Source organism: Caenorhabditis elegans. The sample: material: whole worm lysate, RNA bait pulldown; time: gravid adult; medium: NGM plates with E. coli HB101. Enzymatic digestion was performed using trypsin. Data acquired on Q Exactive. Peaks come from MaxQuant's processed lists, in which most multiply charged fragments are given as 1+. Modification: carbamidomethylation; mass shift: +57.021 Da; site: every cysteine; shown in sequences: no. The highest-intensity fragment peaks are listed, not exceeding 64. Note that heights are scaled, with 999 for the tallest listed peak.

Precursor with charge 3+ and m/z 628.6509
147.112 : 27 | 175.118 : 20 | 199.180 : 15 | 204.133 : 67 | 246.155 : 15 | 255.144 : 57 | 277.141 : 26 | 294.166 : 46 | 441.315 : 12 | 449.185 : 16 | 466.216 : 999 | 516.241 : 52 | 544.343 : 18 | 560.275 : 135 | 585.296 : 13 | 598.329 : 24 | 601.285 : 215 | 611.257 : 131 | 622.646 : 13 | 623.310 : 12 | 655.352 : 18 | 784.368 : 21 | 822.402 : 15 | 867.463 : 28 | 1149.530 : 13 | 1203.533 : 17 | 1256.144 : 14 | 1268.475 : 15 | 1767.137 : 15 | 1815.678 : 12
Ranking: {"RALAADGTCTGEHGIGLGK": 0.90}
Formula: C77H130N26O27S
Share of listed intensity explained: 11%
Bonds covered: 8 of 18
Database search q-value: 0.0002
Protein: D-lactate dehydrogenase (cytochrome) (CELE_F32D8.12, Q8I4K2)
Residues: 418-436
Order not fixed by the main ion series: R1-D6, T8-T10, G11-E12, G14-G16
Assignments: 147.112 is y1 +K, 204.133 is y2 +G, 544.343 is y6, 867.463 is y9 +GEH, 598.329 is b6, 655.352 is b7 +G, 1203.533 is b12, 784.368 is b16 2+, 622.646 is parent-H2O 3+